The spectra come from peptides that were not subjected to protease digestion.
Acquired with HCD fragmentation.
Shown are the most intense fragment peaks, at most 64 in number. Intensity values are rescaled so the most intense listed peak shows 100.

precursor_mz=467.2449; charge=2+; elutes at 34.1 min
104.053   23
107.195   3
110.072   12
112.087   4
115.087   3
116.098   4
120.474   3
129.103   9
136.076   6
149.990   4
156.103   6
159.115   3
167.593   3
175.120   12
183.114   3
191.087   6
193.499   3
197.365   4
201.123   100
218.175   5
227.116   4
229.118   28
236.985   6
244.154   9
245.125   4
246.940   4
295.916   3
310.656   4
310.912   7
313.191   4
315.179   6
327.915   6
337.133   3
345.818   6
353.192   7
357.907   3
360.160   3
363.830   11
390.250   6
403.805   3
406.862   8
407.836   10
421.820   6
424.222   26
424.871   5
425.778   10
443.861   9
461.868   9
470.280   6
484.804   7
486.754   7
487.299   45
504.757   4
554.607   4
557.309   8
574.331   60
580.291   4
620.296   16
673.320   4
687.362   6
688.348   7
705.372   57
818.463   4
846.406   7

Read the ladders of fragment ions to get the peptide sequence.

The neutral mass of the precursor (m/z 467.2449, 2+) is 932.475 Da.

We read the y series from the C-terminus, starting from water plus a proton (19.018):
y1 175.120: +156.102 = R
y3 390.250: +215.130 = a gap consistent with K + S
y4 487.299: +97.049 = P
y5 574.331: +87.032 = S
y6 705.372: +131.041 = M
y7 818.463: +113.091 = L/I
What remains between the final y ion and the whole peptide (MH+)? 115.02 = D

Take a proton (1.007) as the start and read the b series from the N-terminus:
b2 229.118: +228.111 = a gap consistent with D + L/I, or E + V, or M + P
b3 360.160: +131.042 = M

These steps get as far as DLMSP{215.130}R, leaving the gaps open. Any L could be I.

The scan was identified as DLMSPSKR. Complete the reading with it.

SK accounts for the 215.130 gap (calc. 215.127).
Total: 932.475 Da calculated, 932.475 Da from the precursor.

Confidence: very strong, 99%
Fragment assignments:
104.053,imm(M)
112.087,imm(R-NH3)
175.120,y1+
201.123,a2+
229.118,b2+
244.154,y4++
313.191,int(PSK)
353.192,y6++
360.160,b3+
390.250,y3+
470.280,y4-NH3+
487.299,y4+
557.309,y5-NH3+
574.331,y5+
687.362,y6-H2O+
688.348,y6-NH3+
705.372,y6+
818.463,y7+